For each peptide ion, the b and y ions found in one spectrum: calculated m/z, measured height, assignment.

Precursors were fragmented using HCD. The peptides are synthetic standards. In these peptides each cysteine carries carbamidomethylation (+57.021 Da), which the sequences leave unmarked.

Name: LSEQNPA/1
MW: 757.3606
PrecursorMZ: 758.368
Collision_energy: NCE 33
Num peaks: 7
187.108 100 y2
201.123 17 b2
301.151 36 y3
330.166 10 b3
429.209 9 y4
458.225 24 b4
572.267 34 b5

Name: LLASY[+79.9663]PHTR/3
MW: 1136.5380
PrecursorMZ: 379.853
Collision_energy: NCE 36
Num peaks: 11
175.119 39 y1
207.116 13 y3 2+
255.643 18 y4 2+
276.167 16 y2
377.158 3 y5 2+
413.226 17 y3
420.674 6 y6 2+
510.278 100 y4
753.308 11 y5
840.340 18 y6
911.377 8 y7

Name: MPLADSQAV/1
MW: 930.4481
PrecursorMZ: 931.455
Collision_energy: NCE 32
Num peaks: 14
118.086 3 y1
189.123 1 y2
229.101 26 b2
317.182 4 y3
342.185 100 b3
404.214 6 y4
413.222 52 b4
528.249 83 b5
590.278 5 y6
615.281 25 b6
703.362 2 y7
743.339 31 b7
800.415 15 y8
814.376 23 b8

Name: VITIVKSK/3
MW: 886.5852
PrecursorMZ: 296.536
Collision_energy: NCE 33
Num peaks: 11
147.113 16 y1
213.160 14 b2
231.158 1 y4 2+
234.145 100 y2
287.700 4 y5 2+
314.207 11 b3
338.224 2 y6 2+
362.240 71 y3
461.308 83 y4
574.392 26 y5
675.440 28 y6

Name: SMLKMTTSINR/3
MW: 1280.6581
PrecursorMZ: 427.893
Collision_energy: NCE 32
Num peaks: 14
175.119 24 y1
201.627 3 y3 2+
219.080 25 b2
289.162 45 y2
332.164 5 b3
402.246 44 y3
460.259 3 b4
475.758 17 y8 2+
489.278 100 y4
532.300 7 y9 2+
590.326 37 y5
691.373 45 y6
822.414 79 y7
950.509 5 y8

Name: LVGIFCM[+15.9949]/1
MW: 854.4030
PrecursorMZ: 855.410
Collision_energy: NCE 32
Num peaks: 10
166.053 12 y1
213.160 12 b2
270.181 35 b3
326.084 100 y2
383.265 8 b4
473.152 63 y3
530.334 5 b5
586.236 3 y4
643.258 8 y5
742.326 3 y6

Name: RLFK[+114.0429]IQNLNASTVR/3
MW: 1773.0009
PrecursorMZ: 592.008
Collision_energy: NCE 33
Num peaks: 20
175.119 17 y1
270.192 4 b2
274.187 4 y2
330.203 6 b4 2+
375.235 5 y3
386.745 2 b5 2+
417.261 21 b3
450.774 7 b6 2+
462.267 30 y4
507.796 6 b7 2+
533.304 49 y5
564.338 4 b8 2+
647.347 100 y6
659.399 18 b4
760.431 34 y7
772.483 14 b5
874.474 35 y8
900.541 13 b6
1002.533 13 y9
1014.584 11 b7

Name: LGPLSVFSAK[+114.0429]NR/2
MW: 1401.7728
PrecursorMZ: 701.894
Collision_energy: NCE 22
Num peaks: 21
175.119 6 y1
268.166 13 b3
289.162 9 y2
381.250 11 b4
468.282 12 b5
511.773 3 y8 2+
531.300 13 y3
567.350 19 b6
602.337 17 y4
616.841 86 y10 2+
645.352 36 y11 2+
689.369 44 y5
714.419 9 b7
801.451 4 b8
836.437 100 y6
872.488 4 b9
935.506 36 y7
1022.538 55 y8
1114.625 8 b10
1228.668 4 b11
1232.675 3 y10

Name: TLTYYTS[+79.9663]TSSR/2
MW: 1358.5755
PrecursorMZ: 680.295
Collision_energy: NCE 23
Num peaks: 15
175.119 5 y1
215.139 79 b2
262.151 14 y2
316.187 48 b3
441.174 3 y7 2+
479.250 11 b4
573.229 33 y9 2+
617.229 23 y5
629.771 4 y10 2+
642.313 9 b5
718.277 78 y6
743.361 6 b6
881.340 94 y7
1044.403 58 y8
1145.451 100 y9

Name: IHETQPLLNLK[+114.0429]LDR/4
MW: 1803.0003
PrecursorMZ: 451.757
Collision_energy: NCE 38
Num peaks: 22
175.119 73 y1
251.150 100 b2
290.146 27 y2
305.153 6 b5 2+
353.680 3 b6 2+
379.730 11 y5 2+
380.193 60 b3
403.230 96 y3
436.751 6 y6 2+
481.241 30 b4
493.293 6 y7 2+
580.327 6 b10 2+
598.362 6 y9 2+
609.299 42 b5
645.368 60 y4
706.352 3 b6
758.452 45 y5
815.452 8 b13 2+
819.436 4 b7
872.495 59 y6
985.579 55 y7
1098.663 17 y8

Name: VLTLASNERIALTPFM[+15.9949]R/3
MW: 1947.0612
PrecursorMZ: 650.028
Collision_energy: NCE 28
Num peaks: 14
213.160 18 b2
283.641 2 y4 2+
314.207 8 b3
560.818 2 y9 2+
566.276 6 y4
667.323 3 y5
682.361 3 y11 2+
725.877 25 y12 2+
761.396 51 y13 2+
780.407 3 y6
817.938 27 y14 2+
851.444 2 y7
868.462 100 y15 2+
925.004 9 y16 2+

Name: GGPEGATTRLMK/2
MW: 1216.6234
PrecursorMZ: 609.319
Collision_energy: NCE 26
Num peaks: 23
147.113 18 y1
212.103 10 b3
278.153 10 y2
341.146 16 b4
391.237 5 y3
398.167 4 b5
414.204 5 b9 2+
439.250 6 y8 2+
469.204 9 b6
470.746 8 b10 2+
536.266 7 b11 2+
547.338 5 y4
552.298 100 y10 2+
570.252 3 b7
580.808 13 y11 2+
648.386 11 y5
749.434 34 y6
820.471 19 y7
827.401 6 b9
877.492 65 y8
940.485 14 b10
1006.535 11 y9
1071.525 25 b11